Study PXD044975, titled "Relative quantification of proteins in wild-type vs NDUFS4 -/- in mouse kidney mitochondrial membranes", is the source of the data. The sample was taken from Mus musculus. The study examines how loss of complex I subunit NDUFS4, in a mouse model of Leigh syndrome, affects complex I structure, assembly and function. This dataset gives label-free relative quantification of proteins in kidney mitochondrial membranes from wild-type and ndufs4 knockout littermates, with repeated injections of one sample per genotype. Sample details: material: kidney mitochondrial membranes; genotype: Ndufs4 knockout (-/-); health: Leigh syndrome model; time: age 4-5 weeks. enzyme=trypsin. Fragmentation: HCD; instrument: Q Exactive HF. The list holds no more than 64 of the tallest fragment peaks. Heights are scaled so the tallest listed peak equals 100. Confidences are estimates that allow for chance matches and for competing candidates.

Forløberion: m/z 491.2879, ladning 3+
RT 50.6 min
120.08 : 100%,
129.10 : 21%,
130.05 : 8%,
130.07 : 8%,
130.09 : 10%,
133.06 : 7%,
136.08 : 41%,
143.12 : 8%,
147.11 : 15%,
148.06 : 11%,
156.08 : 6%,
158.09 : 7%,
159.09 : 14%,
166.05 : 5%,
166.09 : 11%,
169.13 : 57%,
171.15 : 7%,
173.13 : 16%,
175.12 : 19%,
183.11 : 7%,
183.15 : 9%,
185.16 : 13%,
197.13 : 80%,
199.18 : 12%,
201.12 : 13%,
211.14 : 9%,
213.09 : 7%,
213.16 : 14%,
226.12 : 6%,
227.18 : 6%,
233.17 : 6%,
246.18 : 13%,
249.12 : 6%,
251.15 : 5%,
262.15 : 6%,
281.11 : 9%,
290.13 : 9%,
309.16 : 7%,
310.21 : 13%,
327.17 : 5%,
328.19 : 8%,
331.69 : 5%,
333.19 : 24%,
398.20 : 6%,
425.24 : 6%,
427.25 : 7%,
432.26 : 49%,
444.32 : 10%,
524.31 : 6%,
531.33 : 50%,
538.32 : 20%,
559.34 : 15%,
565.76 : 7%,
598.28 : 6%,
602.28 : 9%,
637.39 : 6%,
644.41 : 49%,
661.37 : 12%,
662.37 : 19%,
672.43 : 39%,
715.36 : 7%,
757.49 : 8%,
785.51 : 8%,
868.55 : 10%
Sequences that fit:
  VTASENLLLVVASR (very strong)
Mods: none
Chemical formula: C64H114N18O21
Precursor mass error: +0.9 ppm
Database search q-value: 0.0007
Species: Mus musculus
Order taken from the database: V1-T2, A3-N6
Ions assigned:
158.09	y1-NH3
173.13	a2
175.12	y1
183.11	b2-H2O
201.12	b2
262.15	y2
333.19	y3
432.26	y4
531.33	y5
602.28	b6
644.41	y6
715.36	b7
757.49	y7